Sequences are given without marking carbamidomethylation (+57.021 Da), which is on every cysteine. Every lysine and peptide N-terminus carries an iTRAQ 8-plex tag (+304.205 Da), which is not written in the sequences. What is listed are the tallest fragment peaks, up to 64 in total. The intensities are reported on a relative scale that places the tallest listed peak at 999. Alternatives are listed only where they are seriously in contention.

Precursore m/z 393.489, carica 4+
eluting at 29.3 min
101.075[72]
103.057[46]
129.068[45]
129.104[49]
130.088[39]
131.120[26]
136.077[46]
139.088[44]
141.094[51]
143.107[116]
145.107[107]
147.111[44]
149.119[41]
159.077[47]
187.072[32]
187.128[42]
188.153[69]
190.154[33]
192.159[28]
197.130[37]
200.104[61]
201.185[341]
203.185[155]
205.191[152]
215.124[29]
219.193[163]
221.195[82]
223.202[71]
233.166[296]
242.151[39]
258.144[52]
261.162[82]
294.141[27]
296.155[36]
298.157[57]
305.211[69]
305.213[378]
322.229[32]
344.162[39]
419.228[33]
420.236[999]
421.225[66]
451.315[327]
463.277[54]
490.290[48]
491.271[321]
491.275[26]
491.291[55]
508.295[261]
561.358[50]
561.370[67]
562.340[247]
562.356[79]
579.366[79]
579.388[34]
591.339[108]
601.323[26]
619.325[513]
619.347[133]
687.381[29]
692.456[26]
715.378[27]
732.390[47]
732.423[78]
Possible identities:
1) DAQLFIQK [0.99]
Theoretical neutral mass: 1569.9340 Da; Bonds covered: 7 of 7; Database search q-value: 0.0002; Order not shown by the fragments: none
Matched peaks: intact tag at 305.211 | b1 at 420.236 | y1 at 451.315 | a2 at 463.277 | b2 at 491.275 | y2-H2O at 561.358 | y2-NH3 at 562.356 | y2 at 579.366 | a3 at 591.339 | b3-H2O at 601.323 | b3 at 619.325 | y3 at 692.456 | b4-NH3 at 715.378 | b4 at 732.423

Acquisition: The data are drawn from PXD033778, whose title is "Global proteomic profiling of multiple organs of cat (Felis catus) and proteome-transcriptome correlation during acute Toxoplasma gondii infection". Origin (species): Felis catus. The sample: time: 7 days post-infection. The digesting enzyme was trypsin. Instrument used: TripleTOF 5600.